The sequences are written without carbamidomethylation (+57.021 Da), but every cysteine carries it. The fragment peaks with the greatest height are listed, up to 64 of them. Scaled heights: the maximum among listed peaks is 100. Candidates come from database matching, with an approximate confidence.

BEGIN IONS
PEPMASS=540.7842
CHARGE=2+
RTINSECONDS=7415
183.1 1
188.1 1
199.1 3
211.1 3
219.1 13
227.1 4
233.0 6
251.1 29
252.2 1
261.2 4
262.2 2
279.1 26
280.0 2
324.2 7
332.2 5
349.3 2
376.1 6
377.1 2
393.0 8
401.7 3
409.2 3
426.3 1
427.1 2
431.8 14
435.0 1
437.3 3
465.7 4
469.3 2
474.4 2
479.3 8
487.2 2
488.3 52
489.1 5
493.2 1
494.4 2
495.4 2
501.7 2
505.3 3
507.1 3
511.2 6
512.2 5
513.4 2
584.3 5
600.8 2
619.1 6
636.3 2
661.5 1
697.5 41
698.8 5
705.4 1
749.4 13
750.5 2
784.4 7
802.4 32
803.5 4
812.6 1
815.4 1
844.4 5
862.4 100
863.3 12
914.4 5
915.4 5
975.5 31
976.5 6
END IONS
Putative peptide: DYPYPIIIS
Confidence in the match: 99%
PTMs: none; Formula: C53H77N9O15; Explained intensity: 55%; Cleavages seen: 5 of 8; Source protein: Probable lysophospholipase 3 (plb3, O13857); Location: 282-290; Precursor neutral mass: 1079.554 Da; Order taken from the database: D1-Y2, Y4-I6
Interpreted peaks: y2 at 219.1 | a2 at 251.1 | b2-H2O at 261.2 | b2 at 279.1 | y3 at 332.2 | b3 at 376.1 | a4 at 511.2 | b6 at 749.4 | b6 iso1 at 750.5 | y7-H2O at 784.4 | y7 at 802.4 | y7 iso1 at 803.5 | b7-H2O at 844.4 | b7 at 862.4 | b7 iso1 at 863.3 | b8 at 975.5 | b8 iso1 at 976.5

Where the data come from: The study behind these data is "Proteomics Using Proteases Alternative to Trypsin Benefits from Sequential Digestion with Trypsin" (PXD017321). Biological source: Schizosaccharomyces pombe OY26. Fragment spectra were generated by CID and measured on LTQ Orbitrap Elite. MS2 resolution: low (0.5 m/z tolerance).